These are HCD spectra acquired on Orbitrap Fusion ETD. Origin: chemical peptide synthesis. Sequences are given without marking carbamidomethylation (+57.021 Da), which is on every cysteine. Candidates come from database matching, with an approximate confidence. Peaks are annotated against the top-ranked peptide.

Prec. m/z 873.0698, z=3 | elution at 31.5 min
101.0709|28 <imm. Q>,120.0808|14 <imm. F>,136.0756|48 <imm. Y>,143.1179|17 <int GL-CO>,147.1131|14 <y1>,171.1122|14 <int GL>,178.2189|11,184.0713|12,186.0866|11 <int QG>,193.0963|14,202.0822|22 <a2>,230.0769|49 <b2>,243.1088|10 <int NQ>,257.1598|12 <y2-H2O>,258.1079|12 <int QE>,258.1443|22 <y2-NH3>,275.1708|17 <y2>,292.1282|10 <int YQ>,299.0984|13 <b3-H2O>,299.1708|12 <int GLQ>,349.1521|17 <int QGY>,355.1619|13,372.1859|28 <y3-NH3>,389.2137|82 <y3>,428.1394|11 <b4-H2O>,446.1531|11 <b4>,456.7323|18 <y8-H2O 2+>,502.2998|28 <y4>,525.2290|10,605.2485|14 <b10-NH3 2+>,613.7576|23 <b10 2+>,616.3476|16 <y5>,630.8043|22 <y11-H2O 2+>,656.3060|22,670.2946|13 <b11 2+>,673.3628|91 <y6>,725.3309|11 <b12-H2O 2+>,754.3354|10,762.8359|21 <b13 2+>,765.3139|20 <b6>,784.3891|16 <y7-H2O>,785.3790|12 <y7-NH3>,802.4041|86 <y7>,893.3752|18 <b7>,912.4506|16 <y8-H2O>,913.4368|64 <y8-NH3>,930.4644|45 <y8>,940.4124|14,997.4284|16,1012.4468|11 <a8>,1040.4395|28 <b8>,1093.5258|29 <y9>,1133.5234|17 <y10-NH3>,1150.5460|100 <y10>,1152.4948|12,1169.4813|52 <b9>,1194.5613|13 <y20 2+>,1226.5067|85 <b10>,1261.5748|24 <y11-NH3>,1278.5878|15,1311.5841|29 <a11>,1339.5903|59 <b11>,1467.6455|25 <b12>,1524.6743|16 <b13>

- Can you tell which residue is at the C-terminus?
  Lysine (K)

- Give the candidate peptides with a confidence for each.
  #1 NDSEYRQFEGLQGYQEGNINQK - firm, 99%

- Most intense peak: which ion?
  The ion y10 gives the peak at m/z 1150.5460; it corresponds to the last 10 residues (GYQEGNINQK), charge 1+.